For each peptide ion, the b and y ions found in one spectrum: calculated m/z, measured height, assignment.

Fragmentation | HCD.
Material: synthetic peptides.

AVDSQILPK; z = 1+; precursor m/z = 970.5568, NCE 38
147.11 20 y(1)
171.11 60 b(2)
244.17 100 y(2)
286.14 81 b(3)
357.25 23 y(3)
373.17 45 b(4)
470.33 2 y(4)
501.23 65 b(5)
614.31 23 b(6)

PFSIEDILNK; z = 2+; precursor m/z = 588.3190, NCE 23
245.13 75 b(2)
261.16 18 y(2)
332.16 21 b(3)
374.24 9 y(3)
445.24 7 b(4)
487.32 14 y(4)
539.79 6 y(9)(2+)
574.29 11 b(5)
602.35 15 y(5)
689.31 12 b(6)
731.39 26 y(6)
802.40 5 b(7)
844.48 17 y(7)
915.48 6 b(8)
931.51 100 y(8)
1029.53 3 b(9)
1078.58 24 y(9)

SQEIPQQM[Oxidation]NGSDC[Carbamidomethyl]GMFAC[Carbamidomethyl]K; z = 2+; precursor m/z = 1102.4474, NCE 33
216.10 53 b(2)
307.14 19 y(2)
345.14 100 b(3)
378.18 19 y(3)
458.22 6 b(4)
525.25 20 y(4)
713.31 7 y(6)
873.34 23 y(7)
873.84 82 y(15)(2+)
988.37 7 y(8)
1132.42 17 y(10)

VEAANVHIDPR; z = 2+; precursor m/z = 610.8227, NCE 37
175.12 15 y(1)
229.12 10 b(2)
272.17 100 y(2)
300.16 5 b(3)
319.17 1 y(5)(2+)
371.19 1 b(4)
387.20 1 y(3)
485.24 3 b(5)
500.28 1 y(4)
561.29 1 y(10)(2+)
584.30 2 b(6)
637.34 3 y(5)
721.36 6 b(7)
736.41 1 y(6)
834.45 1 b(8)
850.45 2 y(7)
921.49 1 y(8)
949.47 4 b(9)
992.53 2 y(9)
1121.57 1 y(10)

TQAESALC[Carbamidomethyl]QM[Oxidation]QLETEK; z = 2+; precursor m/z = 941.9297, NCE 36
147.11 12 y(1)
230.11 100 b(2)
276.16 8 y(2)
301.15 41 b(3)
377.20 26 y(3)
430.19 7 b(4)
506.25 24 y(4)
517.23 3 b(5)
588.26 6 b(6)
591.76 3 y(9)(2+)
619.33 21 y(5)
648.30 2 y(10)(2+)
701.35 1 b(7)
747.39 13 y(6)
861.38 2 b(8)
894.42 11 y(7)
1022.48 6 y(8)
1182.51 17 y(9)
1295.60 9 y(10)
1366.63 4 y(11)
1453.67 4 y(12)
1582.71 2 y(13)
1653.75 1 y(14)

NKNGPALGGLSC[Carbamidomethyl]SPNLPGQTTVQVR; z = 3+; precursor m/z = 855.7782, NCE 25
175.12 4 y(1)
243.15 4 b(2)
274.19 3 y(2)
357.19 2 b(3)
402.25 7 y(3)
405.22 1 b(9)(2+)
414.21 2 b(4)
416.24 1 y(7)(2+)
461.76 1 b(10)(2+)
493.27 67 y(9)(2+)
501.31 4 y(4)
505.27 1 b(11)(2+)
511.26 1 b(5)
549.82 10 y(10)(2+)
582.30 3 b(6)
585.29 1 b(12)(2+)
602.36 6 y(5)
628.81 3 b(13)(2+)
655.36 19 y(12)(2+)
677.33 1 b(14)(2+)
695.38 9 b(7)
698.88 4 y(13)(2+)
703.41 10 y(6)
734.35 15 b(15)(2+)
752.40 2 b(8)
778.90 1 y(14)(2+)
790.90 26 b(16)(2+)
809.43 2 b(9)
822.41 1 y(15)(2+)
831.47 3 y(7)
839.42 1 b(17)(2+)
867.93 1 b(18)(2+)
888.49 10 y(8)
907.46 1 y(17)(2+)
922.51 5 b(10)
931.96 1 b(19)(2+)
935.98 2 y(18)(2+)
982.49 1 b(20)(2+)
985.54 100 y(9)
992.52 1 y(19)(2+)
1009.54 2 b(11)
1076.56 1 y(21)(2+)
1098.63 4 y(10)
1162.09 1 y(23)(2+)
1169.57 2 b(12)
1212.67 2 y(11)
1256.61 8 b(13)
1309.72 6 y(12)
1396.75 1 y(13)
1467.70 2 b(15)
1580.78 9 b(16)

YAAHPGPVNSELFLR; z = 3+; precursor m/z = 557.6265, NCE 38
175.12 69 y(1)
218.14 3 y(3)(2+)
235.11 15 b(2)
288.20 24 y(2)
299.14 30 b(6)(2+)
306.14 3 b(3)
347.67 12 b(7)(2+)
397.20 4 b(8)(2+)
435.27 76 y(3)
443.20 46 b(4)
454.22 7 b(9)(2+)
497.74 3 b(10)(2+)
537.80 4 y(9)(2+)
540.26 4 b(5)
548.36 100 y(4)
597.28 42 b(6)
614.84 9 y(11)(2+)
677.40 37 y(5)
694.33 7 b(7)
764.43 59 y(6)
793.40 27 b(8)
878.47 45 y(7)
907.44 8 b(9)
977.54 7 y(8)
994.47 3 b(10)
1074.59 4 y(9)
1123.52 4 b(11)
1131.62 4 y(10)
1228.67 14 y(11)

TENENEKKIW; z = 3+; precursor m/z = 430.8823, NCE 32
205.10 100 y(1)
231.10 31 b(2)
318.18 25 y(2)
345.14 4 b(3)
409.23 19 y(6)(2+)
446.28 23 y(3)
473.75 17 y(7)(2+)
530.77 37 y(8)(2+)
574.37 21 y(4)
595.30 20 y(9)(2+)
703.41 10 y(5)
817.46 17 y(6)

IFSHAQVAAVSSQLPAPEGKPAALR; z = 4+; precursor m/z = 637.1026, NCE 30
175.12 3 y(1)
243.13 1 b(4)(2+)
261.16 2 b(2)
264.17 2 y(5)(2+)
288.20 1 y(2)
342.68 3 b(6)(2+)
356.73 1 y(7)(2+)
369.55 4 y(11)(3+)
392.21 4 b(7)(2+)
421.25 1 y(8)(2+)
427.73 10 b(8)(2+)
430.28 1 y(4)
463.25 12 b(9)(2+)
469.77 80 y(9)(2+)
485.25 2 b(4)
505.29 12 y(10)(2+)
512.78 7 b(10)(2+)
527.33 19 y(5)
553.82 100 y(11)(2+)
556.29 10 b(5)
556.30 10 b(11)(2+)
599.81 1 b(12)(2+)
610.36 32 y(12)(2+)
663.84 1 b(13)(2+)
664.04 1 y(20)(3+)
674.39 6 y(13)(2+)
684.35 10 b(6)
712.45 8 y(7)
717.91 14 y(14)(2+)
720.39 3 b(14)(2+)
753.40 2 b(23)(3+)
761.42 29 y(15)(2+)
762.42 11 y(23)(3+)
783.41 14 b(7)
810.96 5 y(16)(2+)
841.49 2 y(8)
846.48 3 y(17)(2+)
854.45 15 b(8)
881.99 1 y(18)(2+)
925.49 36 b(9)
938.54 18 y(9)
1009.58 3 y(10)
1024.56 10 b(10)
1106.63 26 y(11)
1111.59 1 b(11)
1219.72 1 y(12)
1326.68 1 b(13)

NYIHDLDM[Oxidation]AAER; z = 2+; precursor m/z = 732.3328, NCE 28
175.12 10 y(1)
278.11 69 b(2)
304.16 3 y(2)
375.20 4 y(3)
391.20 37 b(3)
446.24 4 y(4)
509.72 1 b(8)(2+)
528.26 20 b(4)
537.24 100 y(9)(2+)
545.24 1 b(9)(2+)
593.27 17 y(5)
593.78 54 y(10)(2+)
643.28 14 b(5)
675.31 12 y(11)(2+)
708.30 12 y(6)
756.37 5 b(6)
821.38 17 y(7)
871.39 8 b(7)
936.41 39 y(8)
1018.43 1 b(8)
1073.47 59 y(9)
1089.47 2 b(9)
1160.50 1 b(10)
1186.55 11 y(10)
1289.55 2 b(11)

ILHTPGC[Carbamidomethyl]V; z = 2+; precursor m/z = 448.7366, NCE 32
118.09 65 y(1)
227.18 4 b(2)
278.12 32 y(2)
281.67 1 b(5)(2+)
310.18 13 b(6)(2+)
335.14 4 y(3)
364.23 67 b(3)
390.20 4 b(7)(2+)
432.19 30 y(4)
465.28 100 b(4)
533.24 7 y(5)
562.33 2 b(5)
619.36 51 b(6)
779.39 19 b(7)
783.38 7 y(7)

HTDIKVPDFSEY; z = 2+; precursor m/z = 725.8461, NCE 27
182.08 13 y(1)
239.11 44 b(2)
311.12 7 y(2)
347.70 2 b(6)(2+)
354.14 18 b(3)
398.16 6 y(3)
453.74 5 b(8)(2+)
467.22 24 b(4)
527.27 18 b(9)(2+)
545.22 7 y(4)
570.79 20 b(10)(2+)
595.32 19 b(5)
635.31 81 b(11)(2+)
694.39 54 b(6)
757.30 100 y(6)
791.44 2 b(7)
856.37 15 y(7)
906.47 13 b(8)
984.47 9 y(8)
1053.54 11 b(9)
1097.55 17 y(9)
1140.57 10 b(10)
1212.58 33 y(10)
1269.61 3 b(11)
1313.63 31 y(11)

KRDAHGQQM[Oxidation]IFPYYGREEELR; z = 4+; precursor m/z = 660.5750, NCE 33
175.12 25 y(1)
209.13 1 y(3)(2+)
285.20 3 b(2)
288.20 51 y(2)
304.67 21 b(5)(2+)
333.18 12 b(6)(2+)
356.84 1 b(9)(3+)
397.21 32 b(7)(2+)
400.23 9 b(3)
417.25 5 y(3)
437.88 5 y(10)(3+)
444.73 2 y(7)(2+)
461.24 27 b(8)(2+)
471.27 3 b(4)
486.91 1 y(11)(3+)
534.75 18 b(9)(2+)
546.29 5 y(4)
591.30 11 b(10)(2+)
607.79 7 y(9)(2+)
608.33 25 b(5)
616.30 1 y(14)(3+)
656.32 100 y(10)(2+)
664.83 9 b(11)(2+)
665.35 14 b(6)
675.33 4 y(5)
723.68 1 y(17)(3+)
729.85 50 y(11)(2+)
784.70 1 b(19)(3+)
786.40 33 y(12)(2+)
793.41 8 b(7)
859.91 9 y(13)(2+)
904.93 1 b(15)(2+)
921.46 2 b(8)
923.94 6 y(14)(2+)
1016.48 2 y(16)(2+)

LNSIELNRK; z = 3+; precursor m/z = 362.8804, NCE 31
147.11 41 y(1)
228.13 7 b(2)
315.17 9 b(3)
330.20 9 y(5)(2+)
386.74 13 y(6)(2+)
417.26 19 y(3)
430.25 21 y(7)(2+)
487.27 8 y(8)(2+)
530.34 41 y(4)
659.38 100 y(5)
772.47 16 y(6)
859.50 6 y(7)